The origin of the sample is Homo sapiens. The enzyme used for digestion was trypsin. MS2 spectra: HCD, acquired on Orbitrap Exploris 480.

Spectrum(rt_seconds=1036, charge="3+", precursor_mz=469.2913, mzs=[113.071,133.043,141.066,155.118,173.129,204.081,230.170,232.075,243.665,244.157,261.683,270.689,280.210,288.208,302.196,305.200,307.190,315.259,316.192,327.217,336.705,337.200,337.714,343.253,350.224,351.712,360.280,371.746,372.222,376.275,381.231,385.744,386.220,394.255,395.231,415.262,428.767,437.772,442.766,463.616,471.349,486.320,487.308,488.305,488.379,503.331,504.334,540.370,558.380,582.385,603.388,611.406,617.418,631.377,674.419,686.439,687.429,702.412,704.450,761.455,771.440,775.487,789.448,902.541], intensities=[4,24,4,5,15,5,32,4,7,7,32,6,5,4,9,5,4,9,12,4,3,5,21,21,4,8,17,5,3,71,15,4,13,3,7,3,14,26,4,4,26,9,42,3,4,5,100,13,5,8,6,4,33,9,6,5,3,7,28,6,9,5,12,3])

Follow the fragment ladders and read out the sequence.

Precursor at m/z 469.2913 and 3+, hence neutral mass 1404.852 Da.

Reading the y ions from the C-terminus, with water plus a proton (19.018) as the start:
y1 376.275: +357.257 = K(+229.16)
y2 504.334: +128.059 = Q
y3 617.418: +113.084 = L/I
y4 704.450: +87.032 = S
y5 775.487: +71.037 = A
Delta mass, final y ion to intact peptide (MH+): 630.37 = an unassigned stretch

b ions: N-terminus first, starting mass one proton (1.007):
b2 471.349: +470.342 = a gap that could be K(+229.16) + L/I
b3 631.377: +160.028 = C(+57.02)
b4 702.412: +71.035 = A
b5 789.448: +87.036 = S
b6 902.541: +113.093 = L/I
Taking water and the last b ion from MH+ leaves 485.31 = a gap that could be K(+229.16) + Q

From these steps alone: <gap 470.342>C(cam)ASLQK(tmt). Mass does not tell L from I, so L stands for either.

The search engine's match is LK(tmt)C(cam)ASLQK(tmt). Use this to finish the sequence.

470.342 Da is LK(tmt), whose residues add up to 470.342.
Calculated mass 1404.853 Da; observed 1404.852 Da.

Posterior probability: 0.99
Peak annotations: 133.04 is Imm-C(cam); 204.08 is int(C(cam)A-CO); 230.17 is whole tag; 232.08 is int(C(cam)A); 244.16 is y2-NH3++; 307.19 is b3-H2O++; 316.19 is b3++; 351.71 is b4++; 376.28 is y1; 386.22 is b5-H2O++; 395.23 is b5++; 442.77 is b6-H2O++; 463.62 is prec-NH3+++; 471.35 is b2; 486.32 is y2-H2O; 487.31 is y2-NH3; 504.33 is y2; 603.39 is a3; 617.42 is y3; 631.38 is b3; 674.42 is a4; 686.44 is y4-H2O; 687.43 is y4-NH3; 702.41 is b4; 704.45 is y4; 761.46 is a5; 771.44 is b5-H2O; 775.49 is y5; 789.45 is b5; 902.54 is b6